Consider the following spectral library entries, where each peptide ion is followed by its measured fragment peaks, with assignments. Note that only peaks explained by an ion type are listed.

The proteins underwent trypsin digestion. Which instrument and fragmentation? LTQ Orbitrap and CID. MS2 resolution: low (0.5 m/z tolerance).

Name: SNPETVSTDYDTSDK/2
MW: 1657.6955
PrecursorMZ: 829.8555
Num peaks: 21
450.23 2 y4
565.39 5 y5
610.35 14 b6-H2O
628.31 14 b6
715.38 4 b7
720.46 16 y13-H2O++
728.39 4 y6
729.43 100 y13++
816.47 2 b8
820.94 6 parent-H2O++
843.39 4 y7
931.44 3 b9
944.51 8 y8
1013.44 2 y9-H2O
1031.45 53 y9
1032.40 2 y9 iso1
1094.42 3 b10
1130.50 10 y10
1209.47 2 b11
1231.57 8 y11
1457.62 5 y13
Confidence in the match: firm